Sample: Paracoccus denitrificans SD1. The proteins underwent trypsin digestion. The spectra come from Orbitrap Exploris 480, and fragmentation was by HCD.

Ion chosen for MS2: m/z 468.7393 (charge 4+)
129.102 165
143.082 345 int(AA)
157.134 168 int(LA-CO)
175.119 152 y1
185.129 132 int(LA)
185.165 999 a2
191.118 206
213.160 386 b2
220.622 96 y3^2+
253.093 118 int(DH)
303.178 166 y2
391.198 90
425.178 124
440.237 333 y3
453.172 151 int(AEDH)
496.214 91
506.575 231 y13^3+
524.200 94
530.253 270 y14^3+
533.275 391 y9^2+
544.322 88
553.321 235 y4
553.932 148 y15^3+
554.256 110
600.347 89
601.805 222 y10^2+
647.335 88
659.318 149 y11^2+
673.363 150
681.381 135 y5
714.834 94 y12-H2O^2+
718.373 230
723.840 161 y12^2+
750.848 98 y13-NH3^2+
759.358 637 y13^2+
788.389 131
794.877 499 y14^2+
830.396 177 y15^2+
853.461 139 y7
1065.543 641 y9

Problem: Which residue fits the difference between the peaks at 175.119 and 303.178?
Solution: Difference 128.059, in line with glutamine (Q) (residue mass 128.059).

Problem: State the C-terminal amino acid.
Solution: R = arginine.

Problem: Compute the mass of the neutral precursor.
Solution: 1870.928 Da, the result of (m/z minus 1.00728) times 4.

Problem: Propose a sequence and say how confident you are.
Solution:
1) VLAAAEDHPDATQLHQR	0.99

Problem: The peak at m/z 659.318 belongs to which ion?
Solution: The peak at m/z 659.318 is assigned to y11^2+, which represents the last 11 residues (DHPDATQLHQR), charge 2+.